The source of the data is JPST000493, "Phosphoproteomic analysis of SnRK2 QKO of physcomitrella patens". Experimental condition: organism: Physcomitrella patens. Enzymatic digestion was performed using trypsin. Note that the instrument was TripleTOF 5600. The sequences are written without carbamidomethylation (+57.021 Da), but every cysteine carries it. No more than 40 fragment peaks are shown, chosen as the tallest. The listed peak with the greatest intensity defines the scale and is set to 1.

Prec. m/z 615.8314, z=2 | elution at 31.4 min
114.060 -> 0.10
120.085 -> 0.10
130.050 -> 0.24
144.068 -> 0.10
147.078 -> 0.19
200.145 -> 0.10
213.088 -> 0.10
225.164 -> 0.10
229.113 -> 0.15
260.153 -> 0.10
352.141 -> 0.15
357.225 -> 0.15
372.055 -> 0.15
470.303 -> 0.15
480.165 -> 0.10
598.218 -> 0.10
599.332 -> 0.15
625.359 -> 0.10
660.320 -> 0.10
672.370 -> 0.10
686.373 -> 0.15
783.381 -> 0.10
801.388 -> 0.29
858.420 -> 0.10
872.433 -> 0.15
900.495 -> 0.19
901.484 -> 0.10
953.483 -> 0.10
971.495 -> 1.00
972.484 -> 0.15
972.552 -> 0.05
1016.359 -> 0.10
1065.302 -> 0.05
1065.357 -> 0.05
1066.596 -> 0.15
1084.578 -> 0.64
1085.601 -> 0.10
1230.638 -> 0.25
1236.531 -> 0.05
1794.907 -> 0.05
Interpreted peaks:
m/z 147.078: y1
m/z 260.153: y2
m/z 470.303: b4
m/z 599.332: b5
m/z 686.373: b6
m/z 801.388: b7
m/z 971.495: b9
m/z 1084.578: b10
m/z 130.050: y1-NH3
m/z 783.381: b7-H2O
m/z 953.483: b9-H2O
m/z 1230.638: precursor
Suggested sequence: KIDLESDVALQ (98%)
Monoisotopic mass: 1229.6503 Da; Bond coverage: 6 of 10; Order not fixed by the main ion series: K1-L4, V8-A9